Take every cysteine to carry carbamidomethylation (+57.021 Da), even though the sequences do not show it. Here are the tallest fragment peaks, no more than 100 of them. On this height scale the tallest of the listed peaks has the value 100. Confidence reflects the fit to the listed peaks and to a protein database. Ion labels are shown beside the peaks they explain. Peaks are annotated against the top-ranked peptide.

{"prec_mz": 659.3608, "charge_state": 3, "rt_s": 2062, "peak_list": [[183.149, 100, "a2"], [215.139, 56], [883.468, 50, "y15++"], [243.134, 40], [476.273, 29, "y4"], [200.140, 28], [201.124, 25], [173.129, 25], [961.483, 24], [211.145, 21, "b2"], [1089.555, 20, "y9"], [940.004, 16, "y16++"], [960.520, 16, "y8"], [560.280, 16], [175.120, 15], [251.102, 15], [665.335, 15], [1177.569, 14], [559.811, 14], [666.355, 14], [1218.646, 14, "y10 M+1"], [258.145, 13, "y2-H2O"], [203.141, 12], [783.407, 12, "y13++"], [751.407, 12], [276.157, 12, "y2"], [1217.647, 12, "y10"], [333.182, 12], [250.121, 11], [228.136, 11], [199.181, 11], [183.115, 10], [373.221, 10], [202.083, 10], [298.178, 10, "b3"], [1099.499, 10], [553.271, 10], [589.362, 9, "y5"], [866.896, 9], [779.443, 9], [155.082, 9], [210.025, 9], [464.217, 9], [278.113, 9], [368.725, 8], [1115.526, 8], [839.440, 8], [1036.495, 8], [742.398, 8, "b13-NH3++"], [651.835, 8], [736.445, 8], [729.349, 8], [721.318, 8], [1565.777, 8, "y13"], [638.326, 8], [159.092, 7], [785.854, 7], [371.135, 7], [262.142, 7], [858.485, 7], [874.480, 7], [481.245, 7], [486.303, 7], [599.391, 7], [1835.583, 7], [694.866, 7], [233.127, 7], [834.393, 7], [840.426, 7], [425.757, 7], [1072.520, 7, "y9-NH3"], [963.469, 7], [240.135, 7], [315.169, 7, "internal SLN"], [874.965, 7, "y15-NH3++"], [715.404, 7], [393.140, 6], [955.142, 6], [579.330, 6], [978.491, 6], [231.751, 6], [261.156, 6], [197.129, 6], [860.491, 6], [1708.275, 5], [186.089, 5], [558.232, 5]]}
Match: PISLNSFKEEELISLEK (0.99)
Modifications: none; Chemical formula: C89H146N20O30; Monoisotopic mass: 1975.0514 Da; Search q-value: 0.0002; Precursor neutral mass: 1975.061 Da; Order taken from the database: N5-F7, E10-L12, S14-L15, E16-K17
Probable second peptide in the scan: DYNFLIYAGSR [z=2] - y1 175.120, b3 393.140, y5 553.271, y6 666.355, y7 779.443

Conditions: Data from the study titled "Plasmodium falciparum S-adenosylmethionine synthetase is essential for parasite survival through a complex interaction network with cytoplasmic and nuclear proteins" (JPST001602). The sample: organism: Plasmodium falciparum; strain: NF54; extract: streptavidin pull-down of biotinylated proteins; method: nanoLC-MS/MS Orbitrap Exploris 480 DDA positive mode. The protease here was trypsin. The technique used to fragment the peptides was HCD.